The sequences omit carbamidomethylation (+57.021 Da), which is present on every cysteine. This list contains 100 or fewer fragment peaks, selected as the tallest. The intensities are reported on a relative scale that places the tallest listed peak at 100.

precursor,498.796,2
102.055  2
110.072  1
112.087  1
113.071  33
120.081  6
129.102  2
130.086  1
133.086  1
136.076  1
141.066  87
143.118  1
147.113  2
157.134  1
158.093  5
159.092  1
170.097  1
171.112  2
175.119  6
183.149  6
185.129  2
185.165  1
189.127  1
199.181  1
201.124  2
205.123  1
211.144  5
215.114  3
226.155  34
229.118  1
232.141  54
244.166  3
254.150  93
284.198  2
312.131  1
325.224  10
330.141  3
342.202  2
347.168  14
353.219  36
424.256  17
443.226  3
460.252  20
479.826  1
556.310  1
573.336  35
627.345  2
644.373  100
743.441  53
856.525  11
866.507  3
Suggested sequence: [Carbamyl]-PLVALLDGR [almost certain, 99%]
Monoisotopic mass: 995.5764 Da
Cleavages seen: 8 of 8
Measured neutral mass: 995.577 Da
Residues whose order the peaks leave open: none
Marked peaks: imm R-NH3 (112.087), a1 (113.071), b1 (141.066), int. VA-CO (143.118), int. AL-CO (157.134), y1-NH3 (158.093), int. VA (171.112), y1 (175.119), int. AL (185.129), int. LD-CO (201.124), y2-NH3 (215.114), a2 (226.155), int. LD (229.118), y2 (232.141), b2 (254.150), int. LVA (284.198), a3 (325.224), y3-NH3 (330.141), int. LLD (342.202), y3 (347.168), b3 (353.219), b4 (424.256), y4-NH3 (443.226), y4 (460.252), y5-NH3 (556.310), y5 (573.336), y6-NH3 (627.345), y6 (644.373), y7 (743.441), y8 (856.525)

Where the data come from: Sample: Homo sapiens. Experimental condition: material: bladder tissue; method: LC-MS/MS, Q Exactive HF. Digestion protease: trypsin. The technique used to fragment the peptides was HCD.